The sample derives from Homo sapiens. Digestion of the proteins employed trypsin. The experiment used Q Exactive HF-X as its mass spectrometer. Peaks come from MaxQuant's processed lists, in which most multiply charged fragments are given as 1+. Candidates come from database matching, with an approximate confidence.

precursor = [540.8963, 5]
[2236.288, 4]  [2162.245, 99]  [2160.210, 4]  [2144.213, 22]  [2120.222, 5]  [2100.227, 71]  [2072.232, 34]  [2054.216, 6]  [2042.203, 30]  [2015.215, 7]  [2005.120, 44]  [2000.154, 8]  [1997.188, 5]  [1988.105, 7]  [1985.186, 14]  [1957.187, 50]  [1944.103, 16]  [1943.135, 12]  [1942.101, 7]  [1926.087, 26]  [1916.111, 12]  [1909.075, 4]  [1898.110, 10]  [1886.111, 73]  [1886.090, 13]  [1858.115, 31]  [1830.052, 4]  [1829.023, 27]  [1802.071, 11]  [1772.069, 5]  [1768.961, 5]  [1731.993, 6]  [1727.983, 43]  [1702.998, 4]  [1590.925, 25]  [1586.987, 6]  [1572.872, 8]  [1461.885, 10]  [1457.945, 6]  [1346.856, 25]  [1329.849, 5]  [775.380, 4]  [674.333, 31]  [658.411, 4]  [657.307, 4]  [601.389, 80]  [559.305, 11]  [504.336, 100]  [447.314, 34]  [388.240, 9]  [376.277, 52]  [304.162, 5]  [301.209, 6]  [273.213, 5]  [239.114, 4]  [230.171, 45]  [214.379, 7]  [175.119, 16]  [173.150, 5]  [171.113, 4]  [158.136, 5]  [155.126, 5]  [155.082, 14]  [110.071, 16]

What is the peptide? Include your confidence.
[+229.1629]-ASNGDTPTHEDLTK[+229.1629]NK[+229.1629]ER
Confidence: 0.99

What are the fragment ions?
{"imm. H": 110.071, "y1": 175.119, "tag ion": 230.171, "a1": 273.213, "b1": 301.209, "y2": 304.162, "b2": 388.240, "b4": 559.305, "b5-NH3": 657.307, "b5": 674.333, "b6": 775.380, "y7": 1346.856, "y8": 1461.885, "y9": 1590.925, "y10": 1727.983, "y11": 1829.023, "y12-NH3": 1909.075, "y12": 1926.087}

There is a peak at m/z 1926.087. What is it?
The ion at m/z 1926.087 is y12, corresponding to the last 12 residues (PTHEDLTKNKER), charge 1+.

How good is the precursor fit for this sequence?
The m/z should be 540.8962 in theory, so the error is +0.2 ppm.

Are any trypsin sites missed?
2 skipped, after K14 and K16.

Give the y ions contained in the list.
y1, y2, y7, y8, y9, y10, y11 and y12.